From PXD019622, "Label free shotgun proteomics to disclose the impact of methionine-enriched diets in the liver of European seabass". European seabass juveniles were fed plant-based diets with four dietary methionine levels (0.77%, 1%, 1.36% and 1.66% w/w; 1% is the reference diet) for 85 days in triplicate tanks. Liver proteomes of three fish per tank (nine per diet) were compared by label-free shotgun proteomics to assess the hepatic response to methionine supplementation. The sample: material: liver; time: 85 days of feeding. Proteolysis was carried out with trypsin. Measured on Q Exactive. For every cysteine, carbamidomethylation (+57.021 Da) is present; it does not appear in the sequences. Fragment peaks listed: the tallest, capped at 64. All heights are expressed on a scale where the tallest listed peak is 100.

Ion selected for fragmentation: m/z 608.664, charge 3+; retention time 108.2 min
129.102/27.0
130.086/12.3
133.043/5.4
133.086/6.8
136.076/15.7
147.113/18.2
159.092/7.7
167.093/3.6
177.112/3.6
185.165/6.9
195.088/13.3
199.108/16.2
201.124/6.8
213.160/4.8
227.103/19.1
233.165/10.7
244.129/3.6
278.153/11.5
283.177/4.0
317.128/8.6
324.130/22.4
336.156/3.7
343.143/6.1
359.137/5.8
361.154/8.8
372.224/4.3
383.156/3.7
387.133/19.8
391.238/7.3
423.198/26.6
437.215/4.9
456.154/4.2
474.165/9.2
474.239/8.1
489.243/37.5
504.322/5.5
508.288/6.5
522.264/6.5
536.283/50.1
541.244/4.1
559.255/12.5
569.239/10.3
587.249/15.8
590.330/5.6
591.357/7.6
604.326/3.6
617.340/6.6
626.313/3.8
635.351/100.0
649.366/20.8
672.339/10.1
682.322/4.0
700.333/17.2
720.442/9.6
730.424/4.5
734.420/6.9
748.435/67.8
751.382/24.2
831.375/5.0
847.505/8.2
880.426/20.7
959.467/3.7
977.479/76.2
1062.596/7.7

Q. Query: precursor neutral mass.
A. 1822.970 Da, from (m/z − 1.00728) × 3.

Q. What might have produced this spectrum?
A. GHEVLVLVPECSLLMK
ID confidence: 0.99

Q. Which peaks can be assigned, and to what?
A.
y1-H2O 129.102
y1-NH3 130.086
imm(C(cam)) 133.043
y1 147.113
a2 167.093
VL-CO internal 185.165
b2 195.088
PE-CO internal 199.108
SL internal 201.124
VL internal 213.160
PE internal 227.103
y2 278.153
b3 324.130
CSL-H2O internal 343.143
CSL internal 361.154
PEC internal 387.133
y3 391.238
b4 423.198
PECS internal 474.165
CSLL internal 474.239
y8²⁺ 489.243
y4 504.322
a5 508.288
b5 536.283
PECSL internal 587.249
y5 591.357
b6-H2O 617.340
b6 635.351
PECSLL internal 700.333
a7 720.442
b7-H2O 730.424
b7 748.435
y6 751.382
b8 847.505
y7 880.426
y8-H2O 959.467
y8 977.479

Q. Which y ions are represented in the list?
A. y1, y2, y3, y4, y5, y6, y7 and y8.

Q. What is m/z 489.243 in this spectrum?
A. Assignment for m/z 489.243: y8²⁺, i.e. the last 8 residues (PECSLLMK), charge 2+.

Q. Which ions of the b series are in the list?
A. b2, b3, b4, b5, b6, b7 and b8.

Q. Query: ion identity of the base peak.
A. The peak at m/z 635.351 is the ion b6, which here means the first 6 residues (GHEVLV), charge 1+.